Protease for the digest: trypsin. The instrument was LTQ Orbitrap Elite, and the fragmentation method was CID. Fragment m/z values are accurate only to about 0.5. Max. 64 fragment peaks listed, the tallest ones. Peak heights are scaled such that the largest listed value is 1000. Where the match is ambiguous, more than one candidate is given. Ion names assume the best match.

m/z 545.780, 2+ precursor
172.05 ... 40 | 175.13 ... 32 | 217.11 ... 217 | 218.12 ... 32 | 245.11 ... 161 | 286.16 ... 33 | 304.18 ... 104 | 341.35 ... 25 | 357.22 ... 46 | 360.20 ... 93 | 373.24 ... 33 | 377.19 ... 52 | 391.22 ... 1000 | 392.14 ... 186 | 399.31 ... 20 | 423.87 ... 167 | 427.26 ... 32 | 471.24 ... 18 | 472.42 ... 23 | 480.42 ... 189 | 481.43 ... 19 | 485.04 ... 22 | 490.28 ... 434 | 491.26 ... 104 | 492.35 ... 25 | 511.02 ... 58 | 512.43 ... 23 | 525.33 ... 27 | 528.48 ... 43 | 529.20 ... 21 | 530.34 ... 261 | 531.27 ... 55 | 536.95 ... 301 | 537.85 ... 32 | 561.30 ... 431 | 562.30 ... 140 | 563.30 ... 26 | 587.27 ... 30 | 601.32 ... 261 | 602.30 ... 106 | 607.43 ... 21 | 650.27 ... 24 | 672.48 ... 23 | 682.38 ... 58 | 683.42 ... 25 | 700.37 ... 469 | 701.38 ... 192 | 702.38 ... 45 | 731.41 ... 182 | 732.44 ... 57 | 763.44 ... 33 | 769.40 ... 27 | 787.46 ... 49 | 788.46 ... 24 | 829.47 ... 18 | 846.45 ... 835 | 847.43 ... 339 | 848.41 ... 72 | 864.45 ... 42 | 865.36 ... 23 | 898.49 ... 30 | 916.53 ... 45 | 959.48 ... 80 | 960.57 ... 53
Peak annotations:
y1: 175.13
a2: 217.11
b2: 245.11
y2-H2O: 286.16
y2: 304.18
b3: 360.20
y3-H2O: 373.24
y3: 391.22
y3 iso1: 392.14
y7²⁺: 423.87
y8²⁺: 480.42
y4: 490.28
y4 iso1: 491.26
b4: 530.34
b4 iso1: 531.27
parent-H2O²⁺: 536.95
y5: 561.30
y5 iso1: 562.30
b5: 601.32
b5 iso1: 602.30
b6-H2O: 682.38
b6: 700.37
b6 iso1: 701.38
y6: 731.41
y6 iso1: 732.44
b7-H2O: 769.40
b7: 787.46
b7 iso1: 788.46
y7-NH3: 829.47
y7: 846.45
y7 iso1: 847.43
b8-H2O: 898.49
b8: 916.53
y8: 959.48
y8 iso1: 960.57
Proposed peptides:
- MLDK(ac)AVSER: 0.99
Modified residues: acetylation on K4; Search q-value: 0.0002; Organism: Homo sapiens; Neutral mass: 1089.545 Da; Stretches of unproven order: none